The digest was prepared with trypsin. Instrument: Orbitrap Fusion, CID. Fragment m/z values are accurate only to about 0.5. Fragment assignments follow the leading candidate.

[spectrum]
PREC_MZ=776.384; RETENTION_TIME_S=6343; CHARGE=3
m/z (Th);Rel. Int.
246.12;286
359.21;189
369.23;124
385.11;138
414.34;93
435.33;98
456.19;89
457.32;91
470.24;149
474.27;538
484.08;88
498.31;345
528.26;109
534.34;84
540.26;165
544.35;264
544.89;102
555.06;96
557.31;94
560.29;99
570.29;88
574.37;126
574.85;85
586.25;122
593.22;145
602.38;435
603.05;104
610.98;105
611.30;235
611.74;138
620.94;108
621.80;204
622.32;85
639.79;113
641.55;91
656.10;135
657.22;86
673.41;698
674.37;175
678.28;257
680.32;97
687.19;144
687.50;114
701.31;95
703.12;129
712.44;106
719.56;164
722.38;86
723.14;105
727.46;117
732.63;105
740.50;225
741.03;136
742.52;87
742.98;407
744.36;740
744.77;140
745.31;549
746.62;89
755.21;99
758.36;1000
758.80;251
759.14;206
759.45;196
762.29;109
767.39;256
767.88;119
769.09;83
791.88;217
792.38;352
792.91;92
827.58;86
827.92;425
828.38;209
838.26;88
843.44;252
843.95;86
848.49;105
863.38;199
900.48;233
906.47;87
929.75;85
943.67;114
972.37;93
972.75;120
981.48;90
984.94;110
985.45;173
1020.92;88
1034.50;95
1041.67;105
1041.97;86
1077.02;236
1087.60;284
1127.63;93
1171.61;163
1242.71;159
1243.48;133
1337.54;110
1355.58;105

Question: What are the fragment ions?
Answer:
246.12	y2
359.21	y3
474.27	y4
602.38	y5
673.41	y6
744.36	y7
843.44	y8
791.88	y15++
900.48	y17++
528.26	b5
1171.61	b11
586.25	b11++
621.80	b12++
1355.58	b13
678.28	b13++
742.98	b14++
827.92	b16++
984.94	b19++
1077.02	b21++
557.31	a6
674.37	y6 isotope

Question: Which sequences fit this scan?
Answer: IDVEAGC[+57.0215]PTDLAIEVAAQDLAR [99%]

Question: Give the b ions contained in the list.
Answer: b5, b11, b12, b13, b14, b16, b19 and b21.

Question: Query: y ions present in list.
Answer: y2, y3, y4, y5, y6, y7, y8, y15 and y17.